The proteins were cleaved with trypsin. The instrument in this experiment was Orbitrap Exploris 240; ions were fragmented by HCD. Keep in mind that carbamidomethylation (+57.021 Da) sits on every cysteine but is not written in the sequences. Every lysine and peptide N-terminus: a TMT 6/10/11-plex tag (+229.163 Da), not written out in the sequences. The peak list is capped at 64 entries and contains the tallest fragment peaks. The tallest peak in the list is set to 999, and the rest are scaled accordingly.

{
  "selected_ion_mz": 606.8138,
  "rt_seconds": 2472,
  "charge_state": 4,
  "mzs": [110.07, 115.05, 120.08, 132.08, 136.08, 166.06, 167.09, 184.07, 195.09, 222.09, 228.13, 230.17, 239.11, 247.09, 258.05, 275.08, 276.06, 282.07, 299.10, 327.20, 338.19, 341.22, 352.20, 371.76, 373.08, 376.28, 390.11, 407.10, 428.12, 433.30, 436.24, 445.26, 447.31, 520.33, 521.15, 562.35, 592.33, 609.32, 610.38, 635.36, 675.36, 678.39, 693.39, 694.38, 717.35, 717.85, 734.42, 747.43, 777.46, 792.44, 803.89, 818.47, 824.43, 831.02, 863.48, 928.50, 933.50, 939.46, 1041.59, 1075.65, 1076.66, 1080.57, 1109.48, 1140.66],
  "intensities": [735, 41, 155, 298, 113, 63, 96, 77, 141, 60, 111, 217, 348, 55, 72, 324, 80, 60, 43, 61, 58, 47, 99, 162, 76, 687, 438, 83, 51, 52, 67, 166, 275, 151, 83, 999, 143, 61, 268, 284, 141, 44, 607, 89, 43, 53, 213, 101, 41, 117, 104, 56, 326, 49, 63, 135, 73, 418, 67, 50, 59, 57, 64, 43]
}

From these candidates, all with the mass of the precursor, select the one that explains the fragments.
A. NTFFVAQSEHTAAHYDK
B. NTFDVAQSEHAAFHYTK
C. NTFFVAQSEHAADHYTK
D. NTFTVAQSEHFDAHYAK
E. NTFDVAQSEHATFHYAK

D
Matches among the b and y ions: 4 for A, 4 for B, 4 for C, 14 for D and 6 for E.

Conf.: near certain, 99%
Peak annotations: imm(H) 110.07, imm(F) 120.08, imm(Y) 136.08, cleaved tag 230.17, y1 376.28, b2 445.26, y2 447.31, b3 592.33, y8^2 609.32, y3 610.38, b4-H2O 675.36, y10^2 717.35, y10^2+i 717.85, y4 747.43, b5 792.44, b12^2 803.89, y5 818.47, b6 863.48, y6 933.50, y7 1080.57